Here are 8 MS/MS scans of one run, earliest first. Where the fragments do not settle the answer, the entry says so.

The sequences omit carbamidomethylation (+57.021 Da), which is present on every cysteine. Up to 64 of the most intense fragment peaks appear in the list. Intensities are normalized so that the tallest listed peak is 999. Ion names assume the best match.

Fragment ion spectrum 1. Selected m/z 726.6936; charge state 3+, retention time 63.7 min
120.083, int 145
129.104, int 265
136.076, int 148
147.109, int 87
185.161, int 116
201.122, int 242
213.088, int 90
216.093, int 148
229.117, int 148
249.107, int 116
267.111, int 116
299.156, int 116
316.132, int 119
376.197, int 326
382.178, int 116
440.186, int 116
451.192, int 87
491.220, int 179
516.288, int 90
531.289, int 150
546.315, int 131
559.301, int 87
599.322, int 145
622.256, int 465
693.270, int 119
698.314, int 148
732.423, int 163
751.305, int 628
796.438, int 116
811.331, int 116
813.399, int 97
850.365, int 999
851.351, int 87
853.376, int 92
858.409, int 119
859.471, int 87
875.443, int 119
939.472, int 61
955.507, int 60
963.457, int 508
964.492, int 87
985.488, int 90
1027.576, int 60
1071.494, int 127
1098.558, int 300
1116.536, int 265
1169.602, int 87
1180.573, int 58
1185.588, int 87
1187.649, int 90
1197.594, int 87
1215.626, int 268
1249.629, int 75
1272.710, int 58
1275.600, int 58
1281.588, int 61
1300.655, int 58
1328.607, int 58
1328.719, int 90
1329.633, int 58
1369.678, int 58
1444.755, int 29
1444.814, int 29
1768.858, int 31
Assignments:
m/z 201.122: a2
m/z 229.117: b2
m/z 376.197: y3
m/z 491.220: y4
m/z 622.256: y5
m/z 751.305: y6
m/z 850.365: y7
m/z 963.457: y8
m/z 1098.558: b10-H2O
m/z 1116.536: b10
m/z 1197.594: b11-H2O
m/z 1215.626: b11
m/z 1328.719: b12
Interpretation: DLQSQIKDTSVIVEMDNSR
Probability correct: 90%
Matched intensity: 47% | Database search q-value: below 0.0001 | Order not fixed by the main ion series: D1-L2, Q3-S10, N17-R19

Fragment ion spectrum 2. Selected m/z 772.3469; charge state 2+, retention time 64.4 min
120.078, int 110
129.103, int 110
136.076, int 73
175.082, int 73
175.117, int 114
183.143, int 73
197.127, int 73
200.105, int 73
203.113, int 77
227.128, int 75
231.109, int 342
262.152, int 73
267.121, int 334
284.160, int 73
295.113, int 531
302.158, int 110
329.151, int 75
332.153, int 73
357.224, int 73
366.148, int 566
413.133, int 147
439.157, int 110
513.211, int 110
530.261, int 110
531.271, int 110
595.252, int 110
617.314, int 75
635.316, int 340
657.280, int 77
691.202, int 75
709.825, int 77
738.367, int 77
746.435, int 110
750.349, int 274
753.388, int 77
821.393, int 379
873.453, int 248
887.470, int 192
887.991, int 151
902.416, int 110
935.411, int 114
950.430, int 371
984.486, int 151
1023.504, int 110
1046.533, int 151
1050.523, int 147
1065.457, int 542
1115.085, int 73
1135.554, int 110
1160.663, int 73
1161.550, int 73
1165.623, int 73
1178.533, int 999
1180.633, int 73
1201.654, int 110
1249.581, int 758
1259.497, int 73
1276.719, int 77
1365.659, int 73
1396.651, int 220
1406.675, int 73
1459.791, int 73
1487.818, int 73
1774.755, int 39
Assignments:
m/z 175.117: y1
m/z 262.152: y2
m/z 267.121: a2
m/z 295.113: b2
m/z 357.224: y3-H2O
m/z 366.148: b3
m/z 530.261: b5-CH4SO
m/z 617.314: y5-H2O
m/z 635.316: y5
m/z 750.349: y6
m/z 821.393: y7
m/z 950.430: y8
m/z 1065.457: y9
m/z 1178.533: y10
m/z 1249.581: y11
m/z 1396.651: y12
Interpretation: M(+15.99)FALDEADEMLSR
Probability correct: 99%
Matched intensity: 54% | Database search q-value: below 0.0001 | Order not fixed by the main ion series: E9-L11

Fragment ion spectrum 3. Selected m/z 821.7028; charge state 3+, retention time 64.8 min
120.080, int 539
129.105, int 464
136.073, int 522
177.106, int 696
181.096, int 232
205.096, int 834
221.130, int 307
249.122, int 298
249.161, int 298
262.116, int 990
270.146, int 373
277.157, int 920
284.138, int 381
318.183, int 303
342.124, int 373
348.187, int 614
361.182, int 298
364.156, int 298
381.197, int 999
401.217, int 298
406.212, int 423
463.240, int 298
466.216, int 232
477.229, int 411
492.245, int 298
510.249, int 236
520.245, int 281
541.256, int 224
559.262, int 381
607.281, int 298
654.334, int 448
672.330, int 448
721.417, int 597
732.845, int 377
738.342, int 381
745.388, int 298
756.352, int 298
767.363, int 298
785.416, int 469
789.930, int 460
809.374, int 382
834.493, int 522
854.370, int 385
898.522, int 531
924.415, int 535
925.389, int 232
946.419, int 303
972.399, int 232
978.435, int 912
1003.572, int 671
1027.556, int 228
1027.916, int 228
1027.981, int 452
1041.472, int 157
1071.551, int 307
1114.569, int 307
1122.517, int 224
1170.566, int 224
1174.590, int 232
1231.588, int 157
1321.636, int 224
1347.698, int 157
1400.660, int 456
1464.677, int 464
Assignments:
m/z 120.080: Imm-F
m/z 205.096: b2
m/z 262.116: b3
m/z 318.183: y3
m/z 401.217: y4-CH4SO
m/z 607.281: y6
m/z 809.374: y8
m/z 854.370: y16^2
m/z 978.435: y18^2
m/z 1027.981: y19^2
m/z 1400.660: y14-CH4SO
Interpretation: GFGFVTFENPEDAKDAMAAM(+15.99)NGK
Probability correct: 85%
Matched intensity: 23% | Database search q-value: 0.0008 | Order not fixed by the main ion series: G1-F2, T6-F7, E8-D15, A16-M17, A18-M20, N21-K23

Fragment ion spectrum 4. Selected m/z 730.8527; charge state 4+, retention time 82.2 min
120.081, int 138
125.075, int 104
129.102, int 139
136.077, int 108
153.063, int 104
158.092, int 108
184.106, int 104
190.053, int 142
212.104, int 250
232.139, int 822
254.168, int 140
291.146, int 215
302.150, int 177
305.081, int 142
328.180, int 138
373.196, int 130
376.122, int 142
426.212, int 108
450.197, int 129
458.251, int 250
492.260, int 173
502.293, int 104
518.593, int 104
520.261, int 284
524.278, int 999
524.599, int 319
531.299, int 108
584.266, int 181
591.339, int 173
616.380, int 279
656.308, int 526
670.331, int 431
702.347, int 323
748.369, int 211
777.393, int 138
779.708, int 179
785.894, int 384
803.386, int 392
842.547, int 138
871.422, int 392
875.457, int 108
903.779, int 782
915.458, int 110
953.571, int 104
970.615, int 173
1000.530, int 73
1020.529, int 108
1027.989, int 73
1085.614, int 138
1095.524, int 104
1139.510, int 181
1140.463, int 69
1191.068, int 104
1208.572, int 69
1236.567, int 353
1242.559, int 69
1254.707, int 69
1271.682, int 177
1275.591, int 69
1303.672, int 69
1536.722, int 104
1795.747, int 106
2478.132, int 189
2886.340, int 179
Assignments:
m/z 120.081: Imm-F
m/z 158.092: y1-NH3
m/z 184.106: a2
m/z 212.104: b2
m/z 232.139: y2
m/z 291.146: b3-H2O
m/z 302.150: PGF internal
m/z 373.196: y6^2
m/z 458.251: y8^2
m/z 524.278: y14^3
m/z 777.393: y14-NH3^2
m/z 779.708: y20^3
m/z 785.894: y14^2
m/z 803.386: y21^3
m/z 871.422: y23^3
m/z 903.779: y24^3
m/z 1095.524: y19^2
Interpretation: NPPGFAFVEFEDPRDATDAVRELDGR
Probability correct: 90%
Matched intensity: 43% | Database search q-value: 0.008 | Order not fixed by the main ion series: N1-P2, G4-F5, V8-D12, P13-D18, A19-V20, R21-D24, G25-R26

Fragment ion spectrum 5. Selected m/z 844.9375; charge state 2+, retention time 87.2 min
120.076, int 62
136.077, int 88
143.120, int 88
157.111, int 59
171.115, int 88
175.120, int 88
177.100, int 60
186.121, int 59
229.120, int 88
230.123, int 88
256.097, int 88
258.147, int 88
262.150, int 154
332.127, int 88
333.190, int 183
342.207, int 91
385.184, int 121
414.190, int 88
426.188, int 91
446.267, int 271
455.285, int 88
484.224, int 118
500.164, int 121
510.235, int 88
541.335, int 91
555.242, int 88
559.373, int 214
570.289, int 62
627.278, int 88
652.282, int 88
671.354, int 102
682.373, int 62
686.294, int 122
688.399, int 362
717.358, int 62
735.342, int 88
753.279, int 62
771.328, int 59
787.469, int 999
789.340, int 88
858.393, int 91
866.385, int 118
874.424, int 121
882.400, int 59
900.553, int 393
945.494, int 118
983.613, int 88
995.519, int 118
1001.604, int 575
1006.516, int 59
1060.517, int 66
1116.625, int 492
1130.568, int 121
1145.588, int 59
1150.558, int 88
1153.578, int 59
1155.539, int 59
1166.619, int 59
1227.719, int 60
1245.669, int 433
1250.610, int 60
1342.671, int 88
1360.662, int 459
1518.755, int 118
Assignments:
m/z 143.120: a2
m/z 157.111: y1-H2O
m/z 171.115: b2
m/z 175.120: y1
m/z 229.120: VE internal
m/z 262.150: y2
m/z 333.190: y3
m/z 446.267: y4
m/z 455.285: LVEI internal
m/z 555.242: b6-H2O
m/z 688.399: y6
m/z 771.328: b8-H2O
m/z 787.469: y7
m/z 789.340: b8
m/z 900.553: y8
m/z 1001.604: y9
m/z 1116.625: y10
m/z 1245.669: y11
m/z 1342.671: y12-H2O
m/z 1518.755: y14
Interpretation: GLGTDEDTLVEILASR
Probability correct: 99%
Matched intensity: 53% | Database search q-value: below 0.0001 | Order not fixed by the main ion series: G1-L2, G3-D5, E11-I12

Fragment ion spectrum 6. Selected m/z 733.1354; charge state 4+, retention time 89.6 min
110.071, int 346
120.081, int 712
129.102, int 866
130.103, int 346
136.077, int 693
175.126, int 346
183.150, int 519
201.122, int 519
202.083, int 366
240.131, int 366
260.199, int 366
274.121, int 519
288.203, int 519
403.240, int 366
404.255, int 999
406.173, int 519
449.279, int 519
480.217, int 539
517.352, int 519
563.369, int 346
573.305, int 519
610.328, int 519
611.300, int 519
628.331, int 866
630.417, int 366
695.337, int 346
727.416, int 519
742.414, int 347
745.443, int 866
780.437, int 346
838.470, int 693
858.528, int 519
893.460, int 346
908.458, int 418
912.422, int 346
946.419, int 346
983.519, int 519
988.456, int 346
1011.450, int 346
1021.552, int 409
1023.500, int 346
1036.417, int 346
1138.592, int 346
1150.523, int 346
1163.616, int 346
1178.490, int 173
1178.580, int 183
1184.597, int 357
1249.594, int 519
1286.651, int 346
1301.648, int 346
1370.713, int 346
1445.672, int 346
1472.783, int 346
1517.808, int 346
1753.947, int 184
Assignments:
m/z 120.081: Imm-F
m/z 129.102: y1-H2O
m/z 240.131: b2-H2O
m/z 404.255: y4
m/z 610.328: b5-H2O
m/z 611.300: b5-NH3
m/z 628.331: b5
m/z 630.417: y6
m/z 745.443: y7
m/z 838.470: b7
m/z 858.528: y8
m/z 1370.713: y13-CH4SO
Interpretation: EKLEQPIPISNVFGQDEM(+15.99)IDIIGVTK
Probability correct: 60%

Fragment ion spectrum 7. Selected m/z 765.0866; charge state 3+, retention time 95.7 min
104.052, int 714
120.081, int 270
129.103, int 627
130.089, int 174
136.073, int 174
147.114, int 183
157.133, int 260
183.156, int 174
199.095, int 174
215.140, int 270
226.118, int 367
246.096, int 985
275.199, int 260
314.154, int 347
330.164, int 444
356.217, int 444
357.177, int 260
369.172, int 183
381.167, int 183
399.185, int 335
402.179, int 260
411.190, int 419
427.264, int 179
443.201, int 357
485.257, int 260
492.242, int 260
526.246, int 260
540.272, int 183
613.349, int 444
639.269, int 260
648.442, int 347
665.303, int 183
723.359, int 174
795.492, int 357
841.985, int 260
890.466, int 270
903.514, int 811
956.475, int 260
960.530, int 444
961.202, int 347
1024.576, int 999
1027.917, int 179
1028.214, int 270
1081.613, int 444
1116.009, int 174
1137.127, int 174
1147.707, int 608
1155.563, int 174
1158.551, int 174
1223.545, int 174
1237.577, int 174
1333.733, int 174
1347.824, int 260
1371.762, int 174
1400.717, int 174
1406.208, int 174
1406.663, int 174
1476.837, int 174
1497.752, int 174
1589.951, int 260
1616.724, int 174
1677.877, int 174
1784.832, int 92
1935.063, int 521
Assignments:
m/z 104.052: Imm-M
m/z 120.081: Imm-F
m/z 129.103: y1-H2O
m/z 147.114: y1
m/z 330.164: LES internal
m/z 356.217: ELI internal
m/z 357.177: NLE internal
m/z 485.257: EELI internal
m/z 648.442: y5
m/z 795.492: y13^2
m/z 903.514: y15^2
m/z 1024.576: y17^2
m/z 1081.613: y18^2
m/z 1147.707: y9
m/z 1347.824: y11
m/z 1589.951: y13
m/z 1935.063: y16
Interpretation: MNLESEIESLKEELIFLKK
Probability correct: 99%
Matched intensity: 40% | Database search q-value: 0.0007 | Order not fixed by the main ion series: S5-E6, I7-E8, S9-L10, K11-L14, I15-K18

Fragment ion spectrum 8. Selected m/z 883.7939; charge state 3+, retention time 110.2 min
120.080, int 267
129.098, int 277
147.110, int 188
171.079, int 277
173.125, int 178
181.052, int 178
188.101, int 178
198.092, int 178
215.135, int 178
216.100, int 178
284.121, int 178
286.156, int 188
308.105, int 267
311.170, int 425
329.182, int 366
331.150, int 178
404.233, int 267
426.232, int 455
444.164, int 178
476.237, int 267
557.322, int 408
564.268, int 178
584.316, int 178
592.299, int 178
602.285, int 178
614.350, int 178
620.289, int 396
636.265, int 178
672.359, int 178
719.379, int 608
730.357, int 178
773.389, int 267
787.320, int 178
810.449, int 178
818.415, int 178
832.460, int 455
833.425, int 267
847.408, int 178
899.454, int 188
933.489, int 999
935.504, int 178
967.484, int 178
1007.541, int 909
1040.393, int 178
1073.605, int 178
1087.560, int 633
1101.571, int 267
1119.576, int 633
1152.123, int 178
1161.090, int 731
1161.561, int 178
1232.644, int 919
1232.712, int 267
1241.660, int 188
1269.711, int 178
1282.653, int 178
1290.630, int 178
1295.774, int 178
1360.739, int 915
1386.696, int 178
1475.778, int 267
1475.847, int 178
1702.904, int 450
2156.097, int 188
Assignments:
m/z 120.080: Imm-F
m/z 188.101: a2
m/z 216.100: b2
m/z 308.105: FC internal
m/z 311.170: b3-H2O
m/z 329.182: b3
m/z 426.232: PTIN internal
m/z 602.285: y5-H2O
m/z 620.289: y5
m/z 672.359: y11-NH3^2
m/z 719.379: y6
m/z 832.460: y7
m/z 933.489: y8
m/z 1007.541: y17^2
m/z 1087.560: y18^2
m/z 1101.571: y9-H2O
m/z 1119.576: y9
m/z 1161.090: y19^2
m/z 1232.644: y10
m/z 1360.739: y11
m/z 1475.778: y12
m/z 1702.904: y14
m/z 2156.097: y18-H2O
Interpretation: NTLFCPTINLDKLWTLVSEQTR
Probability correct: 99%
Matched intensity: 57% | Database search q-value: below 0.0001 | Order not fixed by the main ion series: N1-T2, P6-I8, N9-L10, S18-R22

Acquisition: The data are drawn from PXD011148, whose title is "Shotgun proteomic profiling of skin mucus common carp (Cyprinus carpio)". The sample was sourced from Cyprinus carpio. Sample conditions: material: skin mucus; treatment: Ichthyophthirius multifiliis exposure by cohabitation; time: 9 days post-exposure; group: exposed 9 days. The peptides result from digestion with trypsin. Run on TripleTOF 5600.